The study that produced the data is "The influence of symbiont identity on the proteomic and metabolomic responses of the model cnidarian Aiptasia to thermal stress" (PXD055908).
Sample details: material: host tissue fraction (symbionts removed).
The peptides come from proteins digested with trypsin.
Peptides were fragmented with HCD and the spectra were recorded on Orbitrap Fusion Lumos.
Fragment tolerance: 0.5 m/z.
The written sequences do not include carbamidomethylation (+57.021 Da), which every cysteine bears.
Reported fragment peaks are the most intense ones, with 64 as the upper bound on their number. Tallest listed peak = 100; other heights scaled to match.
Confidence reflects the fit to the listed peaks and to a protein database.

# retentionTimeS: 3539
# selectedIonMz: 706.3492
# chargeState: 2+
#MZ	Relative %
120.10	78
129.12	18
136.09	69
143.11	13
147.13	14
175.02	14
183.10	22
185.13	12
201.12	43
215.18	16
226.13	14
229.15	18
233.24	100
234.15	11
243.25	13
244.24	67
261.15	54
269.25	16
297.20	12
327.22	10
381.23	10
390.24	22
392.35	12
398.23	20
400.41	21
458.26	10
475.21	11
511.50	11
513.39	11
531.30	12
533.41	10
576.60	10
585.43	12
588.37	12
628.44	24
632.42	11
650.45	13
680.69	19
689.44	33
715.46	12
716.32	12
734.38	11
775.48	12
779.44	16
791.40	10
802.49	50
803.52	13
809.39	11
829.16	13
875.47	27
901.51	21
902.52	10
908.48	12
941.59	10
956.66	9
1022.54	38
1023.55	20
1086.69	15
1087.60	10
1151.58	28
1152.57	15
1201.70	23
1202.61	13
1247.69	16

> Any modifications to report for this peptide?
None to report.

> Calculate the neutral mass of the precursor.
Taking the proton mass 1.00728 off the m/z and then multiplying by 2 gives 1410.684 Da.

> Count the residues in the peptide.
Residues: 12.

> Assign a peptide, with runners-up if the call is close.
FLEFCDSIGVPK
Posterior probability: 0.99
Other possibilities: none found

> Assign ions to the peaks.
  147.13 y1
  244.24 y2
  400.41 y4
  513.39 y5
  715.46 y7
  875.47 y8
  1022.54 y9
  1151.58 y10
  576.60 y10++
  261.15 b2
  390.24 b3
  129.12 y1-H2O
  226.13 y2-H2O
  243.25 b2-H2O
  233.24 a2
  1247.69 b11-H2O or y11-NH3
  1023.55 y9 M+1
  1152.57 y10 M+1

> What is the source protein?
Transgelin (A0A913WXJ1), residues 91 to 102; it is shared, with other genes numbering 1.

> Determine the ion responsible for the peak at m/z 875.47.
m/z 875.47, ion y8, the last 8 residues (CDSIGVPK), charge 1+.

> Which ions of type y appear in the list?
y1, y2, y4, y5, y7, y8, y9 and y10.